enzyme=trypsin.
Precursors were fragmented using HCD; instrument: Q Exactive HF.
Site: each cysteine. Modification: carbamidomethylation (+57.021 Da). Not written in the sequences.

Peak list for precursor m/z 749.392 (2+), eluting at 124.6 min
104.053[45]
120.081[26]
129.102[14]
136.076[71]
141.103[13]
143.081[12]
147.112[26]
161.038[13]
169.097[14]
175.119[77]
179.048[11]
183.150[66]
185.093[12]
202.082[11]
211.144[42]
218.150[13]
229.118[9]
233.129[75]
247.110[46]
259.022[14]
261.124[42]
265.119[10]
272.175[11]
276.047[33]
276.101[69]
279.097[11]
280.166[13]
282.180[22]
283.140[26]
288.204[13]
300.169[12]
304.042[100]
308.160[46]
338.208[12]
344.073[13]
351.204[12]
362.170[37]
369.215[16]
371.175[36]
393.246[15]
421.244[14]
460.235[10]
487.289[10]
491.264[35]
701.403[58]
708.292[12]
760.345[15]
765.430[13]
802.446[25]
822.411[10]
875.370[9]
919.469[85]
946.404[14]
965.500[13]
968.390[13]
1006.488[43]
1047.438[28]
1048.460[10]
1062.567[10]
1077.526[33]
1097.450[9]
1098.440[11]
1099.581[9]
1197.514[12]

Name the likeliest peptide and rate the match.
(-17.03)-QVPLASPSSMSAALR
Certainty: confident, 99%

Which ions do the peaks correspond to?
| m/z | ion |
|---|---|
| 919.469 | y9 |
| 175.119 | y1 |
| 308.160 | b3 |
| 104.053 | immonium M |
| 1006.488 | y10 |
| 1077.526 | y11 |
| 282.180 | int. PLA |
| 369.215 | int. PLAS |
| 393.246 | a4 |
| 421.244 | b4 |
| 280.166 | a3 |
| 288.204 | y2 |
| 460.235 | y9(2+) |
| 822.411 | y8 |

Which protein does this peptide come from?
Double C2-like domain-containing protein (DOC2A, A0ABI7ZUF9), residues 217 to 231.